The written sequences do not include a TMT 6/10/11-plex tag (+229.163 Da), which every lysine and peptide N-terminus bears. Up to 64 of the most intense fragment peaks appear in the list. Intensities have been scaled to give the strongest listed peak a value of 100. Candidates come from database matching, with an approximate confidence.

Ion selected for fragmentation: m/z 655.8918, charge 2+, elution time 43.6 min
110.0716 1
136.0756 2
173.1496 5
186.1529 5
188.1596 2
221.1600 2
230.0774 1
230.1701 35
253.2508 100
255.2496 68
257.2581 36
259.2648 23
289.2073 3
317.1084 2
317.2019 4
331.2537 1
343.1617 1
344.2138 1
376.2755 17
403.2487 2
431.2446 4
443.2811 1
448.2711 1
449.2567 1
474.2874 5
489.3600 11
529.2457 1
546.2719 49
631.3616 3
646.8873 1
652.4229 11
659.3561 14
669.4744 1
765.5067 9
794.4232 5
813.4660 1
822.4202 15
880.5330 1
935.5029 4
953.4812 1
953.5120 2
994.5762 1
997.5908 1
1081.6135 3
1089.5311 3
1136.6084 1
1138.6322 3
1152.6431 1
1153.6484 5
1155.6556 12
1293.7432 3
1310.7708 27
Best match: SNDIYLK [99%]
Chemical formula: C54[13C]8H101N11[15N]2O17
Monoisotopic mass: 1309.7647 Da
Error: +3.3 ppm
Explained intensity: 43%
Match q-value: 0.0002
From protein: 60S ribosomal protein L18 (KIW84_064091, A0A9D5AAL6)
Order not fixed by the main ion series: none
What each peak is:
m/z 136.08: imm. Y
m/z 230.17: tag ion
m/z 289.21: a1
m/z 317.20: b1
m/z 343.16: internal-NDI
m/z 376.28: y1
m/z 403.25: a2
m/z 431.24: b2
m/z 489.36: y2
m/z 529.25: b3-NH3
m/z 546.27: b3
m/z 631.36: a4
m/z 646.89: p-H2O^2
m/z 652.42: y3
m/z 659.36: b4
m/z 765.51: y4
m/z 794.42: a5
m/z 822.42: b5
m/z 880.53: y5
m/z 935.50: b6
m/z 994.58: y6
m/z 1310.77: p

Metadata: This sample is of Lathyrus oleraceus subsp. oleraceus origin. Recorded for this sample: material: seed protein isolate. The protein sample was treated with trypsin for digestion. Which instrument? Q Exactive.